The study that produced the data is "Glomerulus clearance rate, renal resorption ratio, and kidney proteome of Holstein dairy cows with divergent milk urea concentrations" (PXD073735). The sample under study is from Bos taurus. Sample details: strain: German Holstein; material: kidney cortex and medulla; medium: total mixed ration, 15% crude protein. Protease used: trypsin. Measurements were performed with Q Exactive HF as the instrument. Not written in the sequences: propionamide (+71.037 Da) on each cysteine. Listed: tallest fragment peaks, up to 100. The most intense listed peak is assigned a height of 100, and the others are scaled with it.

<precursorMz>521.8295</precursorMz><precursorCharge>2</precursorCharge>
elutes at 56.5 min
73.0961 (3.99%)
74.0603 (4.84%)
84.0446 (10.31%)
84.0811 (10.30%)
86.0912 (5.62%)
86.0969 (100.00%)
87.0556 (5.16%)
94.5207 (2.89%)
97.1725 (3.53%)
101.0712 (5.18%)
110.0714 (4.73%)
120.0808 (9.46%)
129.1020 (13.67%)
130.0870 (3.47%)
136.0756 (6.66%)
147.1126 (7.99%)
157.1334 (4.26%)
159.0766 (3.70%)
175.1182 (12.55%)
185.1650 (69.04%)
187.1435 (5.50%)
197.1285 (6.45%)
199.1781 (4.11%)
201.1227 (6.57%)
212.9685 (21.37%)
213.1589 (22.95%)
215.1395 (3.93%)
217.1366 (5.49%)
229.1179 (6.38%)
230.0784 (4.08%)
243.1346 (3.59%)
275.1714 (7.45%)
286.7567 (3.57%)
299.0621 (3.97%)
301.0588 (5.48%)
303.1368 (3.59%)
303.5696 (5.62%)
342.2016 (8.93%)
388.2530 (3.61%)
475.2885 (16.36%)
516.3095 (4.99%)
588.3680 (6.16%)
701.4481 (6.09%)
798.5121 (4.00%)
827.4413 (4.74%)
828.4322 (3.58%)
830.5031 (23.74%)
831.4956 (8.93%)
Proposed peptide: LVELISLQK 99%
PTMs: none; Precursor mass error: +1.0 ppm; Bonds covered: 7 of 8; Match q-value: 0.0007; Species: Bos taurus; Measured neutral mass: 1041.644 Da; Stretches of unproven order: L1-V2
Matched peaks: [(84.0446, "imm(E-H2O)"), (84.0811, "imm(K-NH3)"), (86.0969, "imm(L/I)"), (101.0712, "imm(Q)"), (129.1020, "y1-H2O"), (130.0870, "y1-NH3"), (147.1126, "y1"), (185.1650, "a2"), (201.1227, "int. IS"), (213.1589, "b2"), (215.1395, "int. EL-CO"), (229.1179, "int. VE"), (243.1346, "int. EL"), (275.1714, "y2"), (342.2016, "b3"), (388.2530, "y3"), (475.2885, "y4"), (588.3680, "y5"), (701.4481, "y6"), (830.5031, "y7")]